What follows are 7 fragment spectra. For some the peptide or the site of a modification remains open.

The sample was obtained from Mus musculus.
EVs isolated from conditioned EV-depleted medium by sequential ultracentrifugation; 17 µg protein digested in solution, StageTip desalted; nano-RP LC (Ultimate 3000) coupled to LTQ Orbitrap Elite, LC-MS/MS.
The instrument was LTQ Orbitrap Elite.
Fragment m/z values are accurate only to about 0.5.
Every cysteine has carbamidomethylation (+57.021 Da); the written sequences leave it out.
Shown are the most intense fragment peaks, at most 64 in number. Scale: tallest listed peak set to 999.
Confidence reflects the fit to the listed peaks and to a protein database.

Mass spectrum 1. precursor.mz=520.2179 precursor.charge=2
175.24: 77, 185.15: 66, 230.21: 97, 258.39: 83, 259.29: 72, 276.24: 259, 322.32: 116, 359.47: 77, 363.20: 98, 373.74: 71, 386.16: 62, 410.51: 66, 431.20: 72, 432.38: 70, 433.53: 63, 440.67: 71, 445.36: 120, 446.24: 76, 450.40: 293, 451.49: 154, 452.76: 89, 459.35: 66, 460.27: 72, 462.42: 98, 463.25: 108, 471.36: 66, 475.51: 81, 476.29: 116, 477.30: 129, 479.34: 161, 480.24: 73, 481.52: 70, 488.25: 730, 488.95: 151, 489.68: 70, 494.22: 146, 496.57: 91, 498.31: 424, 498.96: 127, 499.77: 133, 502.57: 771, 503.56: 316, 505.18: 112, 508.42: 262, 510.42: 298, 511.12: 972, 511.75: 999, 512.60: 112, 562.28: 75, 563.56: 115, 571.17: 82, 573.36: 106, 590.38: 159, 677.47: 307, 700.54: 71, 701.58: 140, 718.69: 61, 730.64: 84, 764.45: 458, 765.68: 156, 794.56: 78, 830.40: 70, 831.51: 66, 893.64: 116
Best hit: CDSNLQM[Oxidation]R, probability 99%
Mods: oxidation on M7; Backbone bonds with an ion: 6 of 7
Identified fragments: 175.24: y1, 322.32: y2, 450.40: y3, 563.56: y4, 677.47: y5, 764.45: y6, 276.24: b2, 363.20: b3, 477.30: b4, 590.38: b5, 459.35: b4-H2O, 460.27: b4-NH3, 573.36: b5-NH3, 700.54: b6-H2O, 511.12: precursor-H2O++

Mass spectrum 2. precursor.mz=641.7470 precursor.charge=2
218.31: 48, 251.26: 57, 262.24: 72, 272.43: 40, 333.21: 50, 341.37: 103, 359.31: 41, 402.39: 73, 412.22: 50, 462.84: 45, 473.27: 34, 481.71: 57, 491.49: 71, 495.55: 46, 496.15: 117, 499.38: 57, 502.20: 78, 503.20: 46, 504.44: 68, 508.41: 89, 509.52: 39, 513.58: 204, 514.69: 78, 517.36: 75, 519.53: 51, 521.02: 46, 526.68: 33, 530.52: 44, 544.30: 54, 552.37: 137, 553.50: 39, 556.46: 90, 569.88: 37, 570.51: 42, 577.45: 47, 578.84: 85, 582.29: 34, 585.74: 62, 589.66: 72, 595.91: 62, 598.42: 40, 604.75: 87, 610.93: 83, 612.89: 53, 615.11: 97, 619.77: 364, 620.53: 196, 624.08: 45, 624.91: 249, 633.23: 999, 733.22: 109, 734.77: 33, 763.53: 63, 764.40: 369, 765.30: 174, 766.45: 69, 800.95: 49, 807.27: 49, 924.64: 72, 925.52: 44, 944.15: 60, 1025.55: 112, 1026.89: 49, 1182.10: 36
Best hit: none found

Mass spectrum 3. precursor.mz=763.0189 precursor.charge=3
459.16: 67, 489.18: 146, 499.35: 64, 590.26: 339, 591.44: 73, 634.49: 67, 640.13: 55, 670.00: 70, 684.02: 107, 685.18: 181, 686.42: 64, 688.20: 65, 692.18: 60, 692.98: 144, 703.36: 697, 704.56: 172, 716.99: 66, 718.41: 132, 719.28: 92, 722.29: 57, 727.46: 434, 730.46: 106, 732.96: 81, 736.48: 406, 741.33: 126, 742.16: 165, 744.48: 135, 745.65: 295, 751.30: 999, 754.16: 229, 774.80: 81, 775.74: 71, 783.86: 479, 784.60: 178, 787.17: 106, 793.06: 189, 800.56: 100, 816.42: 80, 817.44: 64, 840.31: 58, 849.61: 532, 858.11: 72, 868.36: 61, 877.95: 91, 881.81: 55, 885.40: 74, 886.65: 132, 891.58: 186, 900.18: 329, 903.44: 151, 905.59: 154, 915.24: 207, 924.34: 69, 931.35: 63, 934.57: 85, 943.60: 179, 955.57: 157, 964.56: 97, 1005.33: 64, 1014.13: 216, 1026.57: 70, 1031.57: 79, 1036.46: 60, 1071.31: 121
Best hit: [Ammonia-loss]-CSGNGGGDVHQGFQSLLTEVNK, probability 99%
Mods: ammonia loss on the N-terminus; Backbone bonds with an ion: 16 of 21
Identified fragments: 489.18: y4, 590.26: y5, 703.36: y6, 816.42: y7, 903.44: y8, 1031.57: y9, 751.30: y13++, 800.56: y14++, 858.11: y15++, 886.65: y16++, 915.24: y17++, 943.60: y18++, 459.16: b5, 688.20: b8, 787.17: b9, 924.34: b10, 692.98: b14++, 736.48: b15++, 793.06: b16++, 849.61: b17++, 900.18: b18++, 964.56: b19++, 1014.13: b20++, 1071.31: b21++, 885.40: y8-H2O, 727.46: b15-H2O++, 783.86: b16-H2O++, 955.57: b19-H2O++, 591.44: y5 M+1

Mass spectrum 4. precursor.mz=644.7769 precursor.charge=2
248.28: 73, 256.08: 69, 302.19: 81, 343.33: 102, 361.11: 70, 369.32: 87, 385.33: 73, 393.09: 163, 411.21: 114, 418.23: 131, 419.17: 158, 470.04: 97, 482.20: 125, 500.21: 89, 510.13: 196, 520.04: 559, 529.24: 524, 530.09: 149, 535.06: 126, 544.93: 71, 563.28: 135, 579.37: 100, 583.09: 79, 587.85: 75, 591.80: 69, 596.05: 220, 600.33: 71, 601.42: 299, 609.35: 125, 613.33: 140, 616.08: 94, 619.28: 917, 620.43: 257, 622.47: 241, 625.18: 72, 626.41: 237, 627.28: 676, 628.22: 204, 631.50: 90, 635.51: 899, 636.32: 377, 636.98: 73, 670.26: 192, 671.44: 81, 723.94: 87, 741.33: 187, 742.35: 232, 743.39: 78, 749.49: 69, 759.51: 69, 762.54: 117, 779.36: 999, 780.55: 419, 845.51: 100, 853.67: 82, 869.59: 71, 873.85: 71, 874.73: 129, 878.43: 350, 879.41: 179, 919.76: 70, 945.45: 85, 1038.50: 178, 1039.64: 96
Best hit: no confident match

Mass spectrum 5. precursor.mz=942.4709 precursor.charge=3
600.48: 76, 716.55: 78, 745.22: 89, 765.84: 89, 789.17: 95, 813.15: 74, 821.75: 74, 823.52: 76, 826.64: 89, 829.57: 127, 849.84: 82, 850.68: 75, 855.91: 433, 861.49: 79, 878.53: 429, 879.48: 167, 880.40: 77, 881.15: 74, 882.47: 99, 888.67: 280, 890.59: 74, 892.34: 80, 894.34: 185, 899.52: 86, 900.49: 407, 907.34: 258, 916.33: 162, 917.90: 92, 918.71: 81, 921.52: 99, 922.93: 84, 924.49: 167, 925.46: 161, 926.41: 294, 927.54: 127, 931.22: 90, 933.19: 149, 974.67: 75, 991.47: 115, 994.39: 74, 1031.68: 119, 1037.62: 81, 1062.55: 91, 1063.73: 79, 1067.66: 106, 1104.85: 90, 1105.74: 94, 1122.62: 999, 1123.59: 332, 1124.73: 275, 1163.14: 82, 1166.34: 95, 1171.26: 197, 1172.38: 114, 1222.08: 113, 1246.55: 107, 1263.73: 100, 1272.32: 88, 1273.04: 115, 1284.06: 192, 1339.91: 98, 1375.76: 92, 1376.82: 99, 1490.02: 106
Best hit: YPSHDYDIALAELSKPVPCTNAVHK, probability 99%
Mods: only the fixed ones; Backbone bonds with an ion: 13 of 24
Identified fragments: 829.57: y7, 926.41: y8, 1122.62: y10, 917.90: y17++, 974.67: y18++, 1171.26: y21++, 855.91: y23+++, 600.48: b5, 878.53: b7, 991.47: b8, 1062.55: b9, 1246.55: b11, 1375.76: b12, 900.49: b16++, 1222.08: b22++, 745.22: b13++ or b6-H2O, 882.47: y16++ or y24-H2O+++, 879.48: b7 M+1, 927.54: y8 M+1, 1123.59: y10 M+1, 1376.82: b12 M+1

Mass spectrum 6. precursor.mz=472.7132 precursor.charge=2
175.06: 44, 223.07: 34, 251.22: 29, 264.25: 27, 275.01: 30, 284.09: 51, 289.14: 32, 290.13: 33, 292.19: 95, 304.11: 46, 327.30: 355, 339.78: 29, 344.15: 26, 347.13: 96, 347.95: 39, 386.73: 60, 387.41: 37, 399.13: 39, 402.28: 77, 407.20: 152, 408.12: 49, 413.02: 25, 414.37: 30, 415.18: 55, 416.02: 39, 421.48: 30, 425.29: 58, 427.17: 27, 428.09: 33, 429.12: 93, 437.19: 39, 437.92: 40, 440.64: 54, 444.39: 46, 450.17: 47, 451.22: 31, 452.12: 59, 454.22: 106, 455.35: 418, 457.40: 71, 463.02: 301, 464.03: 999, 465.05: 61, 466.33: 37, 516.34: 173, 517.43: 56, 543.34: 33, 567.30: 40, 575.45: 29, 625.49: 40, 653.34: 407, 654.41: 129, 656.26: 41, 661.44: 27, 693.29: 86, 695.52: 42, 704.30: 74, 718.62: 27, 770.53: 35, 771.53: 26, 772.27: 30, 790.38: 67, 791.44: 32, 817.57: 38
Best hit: MCHNINR, probability 99%
Mods: only the fixed ones; Backbone bonds with an ion: 6 of 6
Identified fragments: 175.06: y1, 289.14: y2, 402.28: y3, 516.34: y4, 653.34: y5, 327.30: y5++, 407.20: y6++, 292.19: b2, 429.12: b3, 543.34: b4, 656.26: b5, 464.03: precursor-H2O++, 517.43: y4 M+1, 654.41: y5 M+1

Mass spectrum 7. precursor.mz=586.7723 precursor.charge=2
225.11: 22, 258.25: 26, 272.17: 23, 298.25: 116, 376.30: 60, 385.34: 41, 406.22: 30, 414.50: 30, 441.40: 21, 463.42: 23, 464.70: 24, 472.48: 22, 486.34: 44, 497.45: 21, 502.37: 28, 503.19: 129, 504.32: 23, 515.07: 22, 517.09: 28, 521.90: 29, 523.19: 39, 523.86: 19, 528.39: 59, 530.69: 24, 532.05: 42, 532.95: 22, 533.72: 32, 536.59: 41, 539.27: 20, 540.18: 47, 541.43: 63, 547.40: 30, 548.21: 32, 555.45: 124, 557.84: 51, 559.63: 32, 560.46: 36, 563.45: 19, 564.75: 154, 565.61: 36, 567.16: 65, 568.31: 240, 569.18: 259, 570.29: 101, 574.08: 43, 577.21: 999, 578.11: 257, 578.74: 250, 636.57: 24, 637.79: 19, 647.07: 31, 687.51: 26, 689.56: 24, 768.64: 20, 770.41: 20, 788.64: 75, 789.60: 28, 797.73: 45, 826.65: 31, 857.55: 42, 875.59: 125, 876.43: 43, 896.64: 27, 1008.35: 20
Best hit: none found